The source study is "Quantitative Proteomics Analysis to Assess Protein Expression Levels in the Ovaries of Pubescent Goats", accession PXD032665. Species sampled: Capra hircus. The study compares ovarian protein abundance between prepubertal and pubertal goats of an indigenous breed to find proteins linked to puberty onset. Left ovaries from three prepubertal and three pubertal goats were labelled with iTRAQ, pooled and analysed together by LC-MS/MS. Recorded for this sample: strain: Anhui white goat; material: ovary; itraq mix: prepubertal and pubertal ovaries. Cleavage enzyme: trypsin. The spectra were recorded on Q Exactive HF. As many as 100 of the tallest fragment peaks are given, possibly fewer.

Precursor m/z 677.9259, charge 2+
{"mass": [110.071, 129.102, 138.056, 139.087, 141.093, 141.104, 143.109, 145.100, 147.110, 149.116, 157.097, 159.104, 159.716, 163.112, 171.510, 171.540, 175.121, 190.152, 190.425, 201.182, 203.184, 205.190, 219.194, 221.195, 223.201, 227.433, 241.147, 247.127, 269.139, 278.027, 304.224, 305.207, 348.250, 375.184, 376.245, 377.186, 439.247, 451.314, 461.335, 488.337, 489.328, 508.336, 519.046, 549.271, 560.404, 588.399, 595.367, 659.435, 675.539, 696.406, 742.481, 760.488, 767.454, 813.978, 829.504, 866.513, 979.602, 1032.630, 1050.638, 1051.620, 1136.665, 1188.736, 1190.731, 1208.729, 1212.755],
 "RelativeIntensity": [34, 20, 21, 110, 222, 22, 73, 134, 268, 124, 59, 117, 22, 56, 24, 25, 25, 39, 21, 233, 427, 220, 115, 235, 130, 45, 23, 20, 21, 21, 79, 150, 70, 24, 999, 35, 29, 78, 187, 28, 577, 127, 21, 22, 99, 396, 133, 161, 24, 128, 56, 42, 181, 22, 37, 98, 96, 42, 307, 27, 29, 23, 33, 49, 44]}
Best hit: (itraq8)-ALVATSGK(itraq8) (0.99)
Molecular formula: C46[13C]14H107N15[15N]2O17
Explained intensity: 47%
Bonds covered: 7 of 7
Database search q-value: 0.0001
Measured neutral mass: 1353.837 Da
Order taken from the database: none
Peaks accounted for:
* 348.250 = a1
* 376.245 = b1
* 451.314 = y1
* 461.335 = a2
* 489.328 = b2
* 508.336 = y2
* 560.404 = a3
* 588.399 = b3
* 595.367 = y3
* 659.435 = b4
* 696.406 = y4
* 742.481 = b5-H2O
* 760.488 = b5
* 767.454 = y5
* 829.504 = b6-H2O
* 866.513 = y6
* 979.602 = y7